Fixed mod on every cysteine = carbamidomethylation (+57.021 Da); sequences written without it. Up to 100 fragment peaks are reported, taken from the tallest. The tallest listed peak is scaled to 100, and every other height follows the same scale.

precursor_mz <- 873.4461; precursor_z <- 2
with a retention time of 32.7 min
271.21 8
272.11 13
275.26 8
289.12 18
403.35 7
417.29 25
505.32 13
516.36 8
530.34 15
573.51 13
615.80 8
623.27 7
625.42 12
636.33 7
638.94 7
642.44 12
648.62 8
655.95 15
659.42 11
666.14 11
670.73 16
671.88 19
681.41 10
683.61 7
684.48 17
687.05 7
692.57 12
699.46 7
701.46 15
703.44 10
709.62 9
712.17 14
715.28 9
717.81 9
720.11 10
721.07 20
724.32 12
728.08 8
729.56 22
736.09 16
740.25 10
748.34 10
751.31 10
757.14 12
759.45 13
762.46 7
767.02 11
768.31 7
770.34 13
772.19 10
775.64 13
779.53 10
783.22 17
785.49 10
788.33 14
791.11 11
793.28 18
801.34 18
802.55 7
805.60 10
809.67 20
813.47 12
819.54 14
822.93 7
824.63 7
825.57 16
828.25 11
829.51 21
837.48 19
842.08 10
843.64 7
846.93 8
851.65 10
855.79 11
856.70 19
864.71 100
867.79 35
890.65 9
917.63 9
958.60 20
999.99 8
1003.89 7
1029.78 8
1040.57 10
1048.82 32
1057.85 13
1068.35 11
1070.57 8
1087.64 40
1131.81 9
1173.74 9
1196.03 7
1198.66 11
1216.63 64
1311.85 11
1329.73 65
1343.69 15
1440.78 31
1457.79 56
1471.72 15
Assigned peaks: 275.26 y(2); 403.35 y(3); 516.36 y(4); 573.51 y(5); 701.46 y(6); 829.51 y(7); 958.60 y(8); 1087.64 y(9); 1216.63 y(10); 1329.73 y(11); 1457.79 y(12); 729.56 y(12)++; 289.12 b(2); 417.29 b(3); 530.34 b(4); 659.42 b(5); 788.33 b(6); 1343.69 b(11); 1471.72 b(12); 1070.57 y(9)-NH3; 1198.66 y(10)-H2O; 1440.78 y(12)-NH3; 271.21 b(2)-H2O; 272.11 b(2)-NH3; 770.34 b(6)-H2O; 864.71 parent-H2O++
Leading candidate: CKQLEEEQQGLQKK
Certainty: almost certain, 99%
Formula: C72H124N22O26S
Explained intensity: 42%
Cleavages seen: 11 of 13
Protein's organism: Pogona vitticeps
Measured neutral mass: 1744.878 Da
Residues the ladder does not order: C1-K2

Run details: The sample is from Pogona vitticeps. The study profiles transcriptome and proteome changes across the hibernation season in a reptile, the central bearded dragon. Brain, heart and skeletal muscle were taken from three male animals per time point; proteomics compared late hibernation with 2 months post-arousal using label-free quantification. The peptides result from digestion with trypsin. The data come from Orbitrap Fusion Lumos. The fragment scans are low resolution (about ±0.5 m/z).